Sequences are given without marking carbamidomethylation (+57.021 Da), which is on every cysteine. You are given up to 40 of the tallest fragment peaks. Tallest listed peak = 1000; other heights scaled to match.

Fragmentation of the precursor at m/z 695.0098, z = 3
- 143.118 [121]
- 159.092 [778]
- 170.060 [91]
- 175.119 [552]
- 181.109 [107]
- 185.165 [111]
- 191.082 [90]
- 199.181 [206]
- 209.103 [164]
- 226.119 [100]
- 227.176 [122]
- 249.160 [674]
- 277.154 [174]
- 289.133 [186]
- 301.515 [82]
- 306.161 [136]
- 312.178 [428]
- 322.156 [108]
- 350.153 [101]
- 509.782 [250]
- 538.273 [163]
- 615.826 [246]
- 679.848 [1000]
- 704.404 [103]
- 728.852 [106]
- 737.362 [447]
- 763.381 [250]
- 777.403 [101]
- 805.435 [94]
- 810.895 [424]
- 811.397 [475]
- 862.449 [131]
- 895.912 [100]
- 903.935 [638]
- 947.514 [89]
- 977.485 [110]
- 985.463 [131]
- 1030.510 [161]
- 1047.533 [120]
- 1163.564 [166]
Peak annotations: {"y12^2": 679.85, "imm W": 159.09, "a2": 249.16, "y15^2": 903.94, "y1": 175.12, "y14^2 isotope": 811.40, "y13^2": 737.36, "y2": 312.18, "y14^2": 810.90, "y8^2": 509.78, "y6": 763.38, "y10^2": 615.83, "b2": 277.15, "y4": 538.27, "y7": 862.45, "y16^2": 985.46, "y13-17^2": 728.85, "internal PQ": 226.12}
Peptide call: IYWFDGAPDRVPQPEHR - 99%
Modified residues: none
Calculated monoisotopic mass: 2082.0072 Da
Error: +0.2 ppm
Matched intensity: 72%
Backbone bonds with an ion: 12 of 16
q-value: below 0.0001
Protein: NYN domain-containing protein (OGH68_08985, A0ABY6I4D2)

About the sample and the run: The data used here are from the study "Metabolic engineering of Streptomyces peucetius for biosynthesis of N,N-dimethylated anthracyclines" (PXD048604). Organism: Streptomyces peucetius subsp. caesius. Digested with trypsin. Mass spectrometer: Q Exactive HF. Fragmentation method: HCD.